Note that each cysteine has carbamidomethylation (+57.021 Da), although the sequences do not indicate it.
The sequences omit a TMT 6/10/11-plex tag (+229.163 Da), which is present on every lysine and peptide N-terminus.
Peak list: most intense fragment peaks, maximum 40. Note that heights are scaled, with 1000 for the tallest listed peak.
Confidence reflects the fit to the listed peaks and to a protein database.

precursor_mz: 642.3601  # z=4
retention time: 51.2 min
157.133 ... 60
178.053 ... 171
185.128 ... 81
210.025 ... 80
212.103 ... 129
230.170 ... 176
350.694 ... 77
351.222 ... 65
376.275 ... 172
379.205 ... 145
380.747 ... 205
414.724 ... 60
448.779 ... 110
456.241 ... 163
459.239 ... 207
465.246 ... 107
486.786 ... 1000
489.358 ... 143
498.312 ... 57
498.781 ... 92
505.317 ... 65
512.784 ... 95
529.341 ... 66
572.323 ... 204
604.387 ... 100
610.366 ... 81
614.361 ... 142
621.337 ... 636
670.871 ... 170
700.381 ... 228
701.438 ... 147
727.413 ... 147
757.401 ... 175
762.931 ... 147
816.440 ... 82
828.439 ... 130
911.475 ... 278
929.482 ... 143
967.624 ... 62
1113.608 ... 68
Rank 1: NDLQGATLAIVPGDPDRVEK [0.99]
Calculated monoisotopic mass: 2565.4168 Da | Precursor error: -2.1 ppm | Bond coverage: 15 of 19 | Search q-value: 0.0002 | Measured neutral mass: 2565.411 Da | Order not shown by the fragments: N1-D2, P12-D14, P15-D16
Assigned peaks: int LA-CO = 157.133 | int LA = 185.128 | tag ion = 230.170 | y1 = 376.275 | y4^2+ = 380.747 | b2 = 459.239 | y6^2+ = 486.786 | y2 = 505.317 | b3 = 572.323 | y3 = 604.387 | y9^2+ = 621.337 | y10^2+ = 670.871 | b4 = 700.381 | y11^2+ = 727.413 | b5 = 757.401 | y12^2+ = 762.931 | b6 = 828.439 | b7-H2O = 911.475 | b7 = 929.482 | b9 = 1113.608

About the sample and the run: Digested with trypsin.